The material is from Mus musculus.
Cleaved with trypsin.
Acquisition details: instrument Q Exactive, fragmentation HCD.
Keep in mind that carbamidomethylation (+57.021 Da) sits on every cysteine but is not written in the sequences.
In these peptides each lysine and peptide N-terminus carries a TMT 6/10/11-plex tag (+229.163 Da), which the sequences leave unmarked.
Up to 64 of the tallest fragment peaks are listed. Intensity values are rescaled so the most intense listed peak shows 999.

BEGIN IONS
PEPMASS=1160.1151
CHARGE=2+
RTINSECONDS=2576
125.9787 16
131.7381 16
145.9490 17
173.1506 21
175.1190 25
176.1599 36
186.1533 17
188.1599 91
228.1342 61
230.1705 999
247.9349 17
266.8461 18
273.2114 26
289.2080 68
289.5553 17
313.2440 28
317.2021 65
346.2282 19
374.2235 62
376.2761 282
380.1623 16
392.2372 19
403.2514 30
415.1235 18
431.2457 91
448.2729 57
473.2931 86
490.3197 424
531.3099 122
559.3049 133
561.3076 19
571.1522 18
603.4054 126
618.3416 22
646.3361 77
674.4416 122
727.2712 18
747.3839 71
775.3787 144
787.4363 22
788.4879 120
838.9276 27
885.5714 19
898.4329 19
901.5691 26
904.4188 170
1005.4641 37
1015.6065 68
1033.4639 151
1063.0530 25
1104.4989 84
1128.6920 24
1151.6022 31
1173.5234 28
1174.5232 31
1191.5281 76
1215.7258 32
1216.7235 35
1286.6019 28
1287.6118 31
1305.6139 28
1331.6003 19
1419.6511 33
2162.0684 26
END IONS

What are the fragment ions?
376.2761 y1 +K
490.3197 y2 +N
603.4054 y3 +I
674.4416 y4 +A
788.4879 y5 +N
901.5691 y6 +L
1015.6065 y7 +N
1128.6920 y8 +I
1215.7258 y9 +S
317.2021 b1 +S
374.2235 b2 +G
431.2457 b3 +G
559.3049 b4 +Q
646.3361 b5 +S
775.3787 b6 +E
904.4188 b7 +E
1033.4639 b8 +E
1104.4989 b9 +A
1191.5281 b10 +S
473.2931 y2-17
1173.5234 b10-18
1286.6019 b11-18
289.2080 a1
346.2282 a2
403.2514 a3
531.3099 a4
618.3416 a5
747.3839 a6
1005.4641 a8
1151.6022 precursor-17^2
228.1342 IN internal
230.1705 intact tag
1174.5232 b10-18 isotope
1216.7235 y9 isotope
1287.6118 b11-18 isotope

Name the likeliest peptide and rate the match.
SGGQSEEEASINLNAINK - 99%

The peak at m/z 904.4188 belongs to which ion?
Peak m/z 904.4188 -> b7: the first 7 residues (SGGQSEE), charge 1+.